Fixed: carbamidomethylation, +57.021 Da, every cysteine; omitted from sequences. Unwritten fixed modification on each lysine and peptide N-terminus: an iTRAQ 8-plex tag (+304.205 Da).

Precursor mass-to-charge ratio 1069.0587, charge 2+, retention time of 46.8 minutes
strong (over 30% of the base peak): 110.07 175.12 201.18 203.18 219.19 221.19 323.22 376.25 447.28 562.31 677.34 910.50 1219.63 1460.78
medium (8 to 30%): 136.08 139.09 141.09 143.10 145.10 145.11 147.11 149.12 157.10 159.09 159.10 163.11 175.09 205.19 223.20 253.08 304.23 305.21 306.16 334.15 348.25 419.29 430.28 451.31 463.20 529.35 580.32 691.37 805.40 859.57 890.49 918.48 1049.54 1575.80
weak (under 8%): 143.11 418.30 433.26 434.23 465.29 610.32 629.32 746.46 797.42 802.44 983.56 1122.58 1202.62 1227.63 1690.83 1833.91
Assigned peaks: [(136.08, "imm(Y)"), (175.12, "y1"), (348.25, "a1"), (376.25, "b1"), (419.29, "a2"), (434.23, "y4"), (447.28, "b2"), (562.31, "b3"), (610.32, "y11^2"), (677.34, "b4"), (797.42, "y7"), (805.40, "b6"), (890.49, "a7"), (910.50, "y8"), (918.48, "b7"), (1122.58, "y10"), (1202.62, "y11-NH3"), (1219.63, "y11"), (1227.63, "b10"), (1460.78, "y14"), (1575.80, "y15"), (1690.83, "y16")]
Plausible peptides:
- AAN[+0.9840]N[+0.9840]GALPPDLSYITSAR (confident)
Chemical formula: C86[13C]7H149N24[15N]O32; Calculated monoisotopic mass: 2136.1006 Da; Error: +1.1 ppm; Bond coverage: 11 of 17; Taxon: Penaeus vannamei

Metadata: Sample species: Penaeus vannamei. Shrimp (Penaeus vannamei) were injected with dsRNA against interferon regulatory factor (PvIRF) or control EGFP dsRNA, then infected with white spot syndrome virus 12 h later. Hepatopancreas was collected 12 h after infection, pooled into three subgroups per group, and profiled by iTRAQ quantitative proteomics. Experimental condition: material: hepatopancreas; treatment: white spot syndrome virus infection; time: 12 h post infection. Peptides were generated by digestion with trypsin. Instrument = Q Exactive HF.